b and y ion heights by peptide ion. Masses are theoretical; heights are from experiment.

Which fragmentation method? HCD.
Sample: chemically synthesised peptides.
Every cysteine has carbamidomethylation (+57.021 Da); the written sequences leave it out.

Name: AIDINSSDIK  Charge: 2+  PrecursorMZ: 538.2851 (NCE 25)
147.113 6 y1
185.128 39 b2
260.197 4 y2
300.155 31 b3
375.224 3 y3
388.711 2 y7(2+)
413.239 4 b4
446.225 2 y8(2+)
462.256 4 y4
502.767 4 y9(2+)
527.282 1 b5
549.288 10 y5
614.314 1 b6
663.331 35 y6
701.346 1 b7
776.415 18 y7
816.373 1 b8
891.442 100 y8
929.457 1 b9
1004.526 1 y9

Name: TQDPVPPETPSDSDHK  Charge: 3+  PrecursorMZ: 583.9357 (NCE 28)
147.113 5 y1
230.114 19 b2
284.172 10 y2
345.140 18 b3
393.175 21 y7(2+)
442.193 4 b4
443.699 4 y8(2+)
486.231 3 y4
541.262 18 b5
556.746 4 y10(2+)
601.258 1 y5
605.273 100 y11(2+)
638.314 4 b6
654.807 1 y12(2+)
688.290 5 y6
703.333 4 y13(2+)
760.847 7 y14(2+)
785.342 26 y7
864.410 4 b8
886.390 7 y8
965.457 3 b9
1015.433 3 y9
1062.510 3 b10
1112.485 10 y10
1209.538 11 y11

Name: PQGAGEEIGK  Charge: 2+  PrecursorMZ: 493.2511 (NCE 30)
147.113 30 y1
204.134 31 y2
226.119 57 b2
283.140 9 b3
317.218 16 y3
354.177 6 b4
446.261 8 y4
540.241 4 b6
632.325 15 y6
669.284 13 b7
703.362 8 y7
760.384 100 y8
782.368 6 b8
888.442 24 y9

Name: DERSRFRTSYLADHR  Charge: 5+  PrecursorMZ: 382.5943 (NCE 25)
156.593 31 y2(2+)
175.119 14 y1
214.106 6 y3(2+)
245.077 1 b2
249.625 4 y4(2+)
306.167 5 y5(2+)
312.178 35 y2
316.498 2 b7(3+)
322.659 1 b5(2+)
350.181 2 b8(3+)
373.528 1 y9(3+)
379.192 100 b9(3+)
387.698 2 y6(2+)
422.551 1 y10(3+)
427.205 13 y3
431.214 1 y7(2+)
433.546 28 b10(3+)
471.241 28 b11(3+)
474.244 1 b7(2+)
494.920 20 b12(3+)
498.242 6 y4
533.262 25 b13(3+)
611.326 1 y5
649.815 2 b10(2+)
706.357 1 b11(2+)

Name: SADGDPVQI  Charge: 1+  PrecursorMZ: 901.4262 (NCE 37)
132.102 9 y1
159.076 100 b2
260.160 91 y2
274.103 38 b3
331.125 25 b4
359.229 8 y3
446.152 69 b5
456.282 50 y4
543.205 20 b6
642.273 26 b7

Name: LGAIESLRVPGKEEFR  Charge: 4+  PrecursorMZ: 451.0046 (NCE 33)
171.113 39 b2
175.119 18 y1
242.150 11 b3
322.187 19 y2
451.230 82 y3
520.623 11 y13(3+)
559.309 8 y9(2+)
563.309 5 y15(3+)
580.273 8 y4
615.851 5 y10(2+)
659.367 53 y11(2+)
723.889 100 y12(2+)
765.389 4 y6
780.431 26 y13(2+)
862.442 7 y7

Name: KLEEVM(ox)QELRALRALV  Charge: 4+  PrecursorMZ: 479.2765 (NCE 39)
118.086 25 y1
231.170 12 y2
242.186 14 b2
371.229 13 b3
456.311 70 y8(2+)
458.309 6 y4
472.278 15 y12(3+)
500.271 38 b4
520.832 37 y9(2+)
584.862 100 y10(2+)
599.340 36 b5
642.430 15 y6
658.379 31 y11(2+)

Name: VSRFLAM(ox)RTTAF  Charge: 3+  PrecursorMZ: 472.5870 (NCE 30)
166.086 100 y1
187.108 2 b2
237.123 11 y2
245.642 1 b4(2+)
302.184 1 b5(2+)
337.703 1 b6(2+)
343.209 3 b3
407.200 1 y7(2+)
489.271 5 b8(2+)
490.277 4 b4
539.795 6 b9(2+)
590.319 54 b10(2+)
595.320 6 y5
603.361 8 b5
615.327 5 y10(2+)
625.837 87 b11(2+)
658.843 37 y11(2+)
674.398 3 b6
742.355 7 y6
813.392 5 y7
821.434 1 b7